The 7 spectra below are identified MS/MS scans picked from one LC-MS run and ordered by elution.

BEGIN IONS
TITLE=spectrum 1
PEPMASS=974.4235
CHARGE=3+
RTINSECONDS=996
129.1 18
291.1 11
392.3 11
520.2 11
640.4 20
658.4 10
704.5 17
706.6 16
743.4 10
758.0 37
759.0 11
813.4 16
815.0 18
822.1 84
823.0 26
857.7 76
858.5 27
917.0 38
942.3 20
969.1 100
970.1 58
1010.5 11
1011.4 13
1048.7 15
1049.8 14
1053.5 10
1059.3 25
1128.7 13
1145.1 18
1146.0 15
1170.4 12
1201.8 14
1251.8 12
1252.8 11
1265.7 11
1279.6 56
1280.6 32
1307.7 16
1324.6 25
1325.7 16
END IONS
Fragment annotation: 291.1 y3 +SGK, 392.3 y4 +T, 1053.5 y10, 1279.6 y12 +PE, 640.4 y12^2+, 704.5 y13^2+ +K, 1059.3 y19^2+, 706.6 y19^3+, 1145.1 y21^2+ +GD, 1201.8 y22^2+ +L, 917.0 y25^3+ +ENC, 520.2 b4, 758.0 b13^2+, 822.1 b14^2+ +K, 1265.7 b22^2+, 129.1 y1-H2O, 1280.6 y12 isotope
Sequence: [+42.0106]-MENCLGDSRHEAEKPETSENTETSGK
Posterior probability: 0.90

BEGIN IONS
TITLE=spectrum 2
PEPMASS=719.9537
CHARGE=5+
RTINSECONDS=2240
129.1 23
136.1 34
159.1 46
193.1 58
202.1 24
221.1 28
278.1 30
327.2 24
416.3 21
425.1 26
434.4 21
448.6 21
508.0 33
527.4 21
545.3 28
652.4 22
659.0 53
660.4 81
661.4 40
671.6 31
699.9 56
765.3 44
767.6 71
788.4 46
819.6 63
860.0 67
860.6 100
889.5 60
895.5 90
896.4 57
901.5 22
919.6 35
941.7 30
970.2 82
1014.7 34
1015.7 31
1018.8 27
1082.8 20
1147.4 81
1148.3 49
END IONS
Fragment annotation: 416.3 y3 +LQR, 545.3 y4 +E, 660.4 y5 +D, 788.4 y6 +Q, 889.5 y7 +T, 652.4 y11^2+, 901.5 y24^3+, 129.1 b2^2+ +KK, 895.5 b8, 448.6 b8^2+, 819.6 b15^2+, 1018.8 b18^2+ +ERL, 1082.8 b20^2+ +GA, 1147.4 b21^2+ +E, 527.4 y4-H2O, 661.4 y5 isotope, 896.4 b8 isotope
Sequence: KKPEIEGLPSEGDQEERLGAEPTSETQDELQR
Posterior probability: 0.90

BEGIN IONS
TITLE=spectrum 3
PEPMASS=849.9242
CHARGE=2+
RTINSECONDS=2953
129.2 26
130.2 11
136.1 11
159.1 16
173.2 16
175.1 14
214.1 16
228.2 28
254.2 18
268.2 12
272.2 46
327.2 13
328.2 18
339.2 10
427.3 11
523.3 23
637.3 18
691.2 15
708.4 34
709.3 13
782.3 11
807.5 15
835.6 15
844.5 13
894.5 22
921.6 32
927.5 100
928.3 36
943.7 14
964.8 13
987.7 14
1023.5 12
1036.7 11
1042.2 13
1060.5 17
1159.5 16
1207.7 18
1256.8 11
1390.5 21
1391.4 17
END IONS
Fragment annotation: 175.1 y1 +R, 523.3 y4 +PNH, 782.3 y7 +GSD, 1060.5 y9 +DY, 1159.5 y10 +V, 328.2 b3 +LVD, 427.3 b4 +V, 708.4 y6-NH3, 927.5 y8-H2O, 136.1 imm. Y, 709.3 y6-NH3 isotope, 928.3 y8-H2O isotope
Sequence: LVDVLVDYGSDPNHR
Posterior probability: 0.99

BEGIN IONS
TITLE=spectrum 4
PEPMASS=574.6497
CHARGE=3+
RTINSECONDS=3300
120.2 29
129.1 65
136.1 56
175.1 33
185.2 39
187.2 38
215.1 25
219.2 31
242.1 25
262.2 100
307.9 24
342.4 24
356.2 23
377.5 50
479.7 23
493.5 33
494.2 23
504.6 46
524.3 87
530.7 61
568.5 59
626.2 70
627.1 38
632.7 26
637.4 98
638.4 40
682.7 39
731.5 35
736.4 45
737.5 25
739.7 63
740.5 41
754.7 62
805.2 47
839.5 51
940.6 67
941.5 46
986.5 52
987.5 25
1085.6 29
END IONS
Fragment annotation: 175.1 y1 +R, 262.2 y2 +S, 524.3 y4 +FD, 637.4 y5 +I, 736.4 y6 +V, 940.6 y8 +GF, 632.7 y11^2+ +QPV, 754.7 y13^2+ +SR, 805.2 y14^2+ +T, 215.1 b2 +LT, 342.4 b6^2+, 839.5 b8 +VG, 986.5 b9 +F, 494.2 b9^2+, 1085.6 b10 +V, 187.2 a2, 120.2 imm. F, 638.4 y5 isotope, 737.5 y6 isotope, 941.5 y8 isotope, 987.5 b9 isotope
Sequence: LTSRQPVGFVIFDSR
Posterior probability: 0.99

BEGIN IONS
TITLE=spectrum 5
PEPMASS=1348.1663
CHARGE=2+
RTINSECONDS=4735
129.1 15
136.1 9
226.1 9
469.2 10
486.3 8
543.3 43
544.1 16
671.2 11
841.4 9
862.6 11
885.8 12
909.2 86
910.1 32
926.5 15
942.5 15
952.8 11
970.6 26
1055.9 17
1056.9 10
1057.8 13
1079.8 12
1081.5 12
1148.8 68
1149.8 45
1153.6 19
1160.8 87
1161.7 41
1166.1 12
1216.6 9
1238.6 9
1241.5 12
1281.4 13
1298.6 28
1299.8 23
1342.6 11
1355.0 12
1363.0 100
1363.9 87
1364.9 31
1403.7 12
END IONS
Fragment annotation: 543.3 y5, 942.5 y10, 1241.5 y13 +PSD, 926.5 b11, 469.2 b6-H2O, 1298.6 y14 or b14, 544.1 y5 isotope
Sequence: GSGTALGGPLDPQFVGPSDASLGAPPSSR
Posterior probability: 0.90

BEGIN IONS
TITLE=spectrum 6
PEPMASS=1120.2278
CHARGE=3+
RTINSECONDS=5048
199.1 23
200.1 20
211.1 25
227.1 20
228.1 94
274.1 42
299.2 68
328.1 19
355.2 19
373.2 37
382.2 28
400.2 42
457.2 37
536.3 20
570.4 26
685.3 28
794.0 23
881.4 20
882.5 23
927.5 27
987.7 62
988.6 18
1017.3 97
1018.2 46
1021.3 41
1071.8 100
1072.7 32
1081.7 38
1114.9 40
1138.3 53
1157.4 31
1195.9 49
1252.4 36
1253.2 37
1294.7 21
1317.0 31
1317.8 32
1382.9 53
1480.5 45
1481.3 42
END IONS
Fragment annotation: 373.2 y3 +PEK, 1017.3 y17^2+, 1081.7 y18^2+ +E, 1138.3 y19^2+ +L, 1195.9 y20^2+ +D, 1252.4 y21^2+ +L, 1317.0 y22^2+ +E, 1480.5 y25^2+ +PVM, 228.1 b2 +VQ, 299.2 b3 +A, 400.2 b4 +T, 1071.8 b28^3+, 355.2 y3-H2O, 570.4 y5-H2O, 211.1 b2-NH3, 382.2 b4-H2O
Sequence: VQATPVMELDLEPQDYDLDISRELSKPEK
Posterior probability: 0.90

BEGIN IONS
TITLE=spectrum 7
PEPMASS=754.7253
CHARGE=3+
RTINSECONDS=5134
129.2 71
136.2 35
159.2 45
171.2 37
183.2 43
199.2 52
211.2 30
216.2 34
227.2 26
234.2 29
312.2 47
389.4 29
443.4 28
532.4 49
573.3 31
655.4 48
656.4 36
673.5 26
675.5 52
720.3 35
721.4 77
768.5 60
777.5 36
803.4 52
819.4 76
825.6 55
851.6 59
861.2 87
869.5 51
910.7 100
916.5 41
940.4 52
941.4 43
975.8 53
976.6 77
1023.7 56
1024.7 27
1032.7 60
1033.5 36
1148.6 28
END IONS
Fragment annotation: 234.2 y2 +SK, 1023.7 y9, 825.6 y15^2+, 861.2 y16^2+ +A, 910.7 y17^2+ +V, 975.8 y18^2+ +M, 1032.7 y19^2+ +L, 721.4 y20^3+ +P, 199.2 b2 +TP, 312.2 b3 +L, 803.4 b8, 129.2 y1-H2O, 171.2 a2, 443.4 b4 or y4-NH3, 1024.7 y9 isotope
Sequence: TPLMVASCEGHLSTVEFLLSK
Posterior probability: 0.90

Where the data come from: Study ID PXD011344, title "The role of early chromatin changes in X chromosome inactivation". The sample was sourced from Mus musculus. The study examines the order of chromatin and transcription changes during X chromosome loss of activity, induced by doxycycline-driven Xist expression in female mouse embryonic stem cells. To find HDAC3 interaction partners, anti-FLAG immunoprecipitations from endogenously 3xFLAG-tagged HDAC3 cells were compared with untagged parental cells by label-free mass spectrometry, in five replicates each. Conditions of this sample: strain: TX1072 female embryonic stem cell line or derived clone; material: embryonic stem cell nuclear extract; extract: anti-FLAG immunoprecipitation, on-bead digest. Peptides were generated by digestion with trypsin. Recorded with HCD fragmentation (instrument: Orbitrap Fusion). Fragment masses are of low resolution, good to about 0.5 m/z.